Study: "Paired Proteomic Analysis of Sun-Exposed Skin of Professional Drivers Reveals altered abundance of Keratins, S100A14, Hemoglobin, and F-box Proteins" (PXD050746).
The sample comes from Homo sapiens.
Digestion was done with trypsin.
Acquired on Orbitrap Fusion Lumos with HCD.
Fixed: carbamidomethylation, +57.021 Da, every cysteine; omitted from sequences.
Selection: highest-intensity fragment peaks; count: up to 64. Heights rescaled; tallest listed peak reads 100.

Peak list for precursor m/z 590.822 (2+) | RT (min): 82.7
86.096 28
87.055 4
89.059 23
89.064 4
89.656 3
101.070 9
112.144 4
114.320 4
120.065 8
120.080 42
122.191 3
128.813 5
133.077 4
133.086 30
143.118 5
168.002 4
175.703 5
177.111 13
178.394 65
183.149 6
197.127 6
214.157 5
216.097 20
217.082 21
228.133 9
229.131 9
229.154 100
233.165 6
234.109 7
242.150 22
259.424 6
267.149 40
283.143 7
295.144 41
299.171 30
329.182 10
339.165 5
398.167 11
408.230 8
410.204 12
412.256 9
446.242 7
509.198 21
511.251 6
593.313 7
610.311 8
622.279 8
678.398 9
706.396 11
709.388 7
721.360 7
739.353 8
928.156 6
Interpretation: FFLQGIQLNT
Confidence: secure
Elemental formula: C56H85N13O15
Theoretical neutral mass: 1179.6288 Da
Matched intensity: 41%
Backbone bonds with an ion: 6 of 9
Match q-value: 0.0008
Precursor neutral mass: 1179.629 Da
Termini: one end was not made by the enzyme
Stretches of unproven order: Q4-G5, Q7-L8
Fragment matches:
m/z 86.096: immonium L/I
m/z 87.055: immonium N
m/z 101.070: immonium Q
m/z 120.065: y1
m/z 120.080: immonium F
m/z 216.097: y2-H2O
m/z 217.082: y2-NH3
m/z 234.109: y2
m/z 267.149: a2
m/z 295.144: b2
m/z 299.171: int(LQG)
m/z 329.182: y3-H2O
m/z 408.230: b3
m/z 412.256: int(LQGI)
m/z 446.242: int(FLQG)
m/z 593.313: b5
m/z 678.398: a6
m/z 706.396: b6